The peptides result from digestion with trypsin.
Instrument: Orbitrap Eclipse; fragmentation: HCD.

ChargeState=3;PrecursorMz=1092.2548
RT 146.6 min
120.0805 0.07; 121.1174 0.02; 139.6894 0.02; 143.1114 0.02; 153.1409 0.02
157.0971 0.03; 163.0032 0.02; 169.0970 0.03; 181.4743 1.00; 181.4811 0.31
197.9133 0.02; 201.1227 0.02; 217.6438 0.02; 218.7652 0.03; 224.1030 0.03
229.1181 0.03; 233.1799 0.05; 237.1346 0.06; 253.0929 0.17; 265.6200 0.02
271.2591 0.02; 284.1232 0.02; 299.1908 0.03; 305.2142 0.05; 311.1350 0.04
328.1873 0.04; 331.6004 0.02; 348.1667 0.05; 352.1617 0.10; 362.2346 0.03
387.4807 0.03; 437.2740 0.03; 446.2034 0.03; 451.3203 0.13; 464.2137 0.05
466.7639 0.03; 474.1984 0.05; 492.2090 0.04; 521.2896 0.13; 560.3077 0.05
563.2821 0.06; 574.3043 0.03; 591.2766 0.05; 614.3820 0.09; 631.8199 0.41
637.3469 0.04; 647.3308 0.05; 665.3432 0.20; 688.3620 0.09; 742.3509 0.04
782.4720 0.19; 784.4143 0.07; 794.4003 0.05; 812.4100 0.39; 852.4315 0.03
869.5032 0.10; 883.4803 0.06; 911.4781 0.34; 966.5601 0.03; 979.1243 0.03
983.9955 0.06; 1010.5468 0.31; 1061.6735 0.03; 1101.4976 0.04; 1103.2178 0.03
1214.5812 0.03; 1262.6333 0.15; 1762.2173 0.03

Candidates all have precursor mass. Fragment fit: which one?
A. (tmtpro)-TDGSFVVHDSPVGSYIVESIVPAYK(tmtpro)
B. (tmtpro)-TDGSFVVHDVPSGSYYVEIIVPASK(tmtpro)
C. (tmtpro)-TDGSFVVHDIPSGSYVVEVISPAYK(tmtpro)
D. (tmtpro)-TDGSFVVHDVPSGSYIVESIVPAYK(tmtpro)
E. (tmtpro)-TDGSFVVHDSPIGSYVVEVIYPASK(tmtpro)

Option C: (tmtpro)-TDGSFVVHDIPSGSYVVEVISPAYK(tmtpro).

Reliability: 0.99
Peak identities:
631.8199 → b9^2
812.4100 → b5
911.4781 → b6
1010.5468 → b7
665.3432 → b4
782.4720 → y4
253.0929 → HD internal
1262.6333 → b9
451.3203 → y1
521.2896 → b2
869.5032 → y5
352.1617 → VHD internal
614.3820 → y2
688.3620 → b10^2
120.0805 → imm F
784.4143 → a5
237.1346 → VH internal
883.4803 → a6
647.3308 → b4-H2O
591.2766 → PSGSYV internal
794.4003 → b5-H2O
305.2142 → tag ion
492.2090 → PSGSY internal
637.3469 → a4
328.1873 → VVE internal
574.3043 → b8^2
229.1181 → DI internal
852.4315 → b14^2
169.0970 → PA internal
201.1227 → IS internal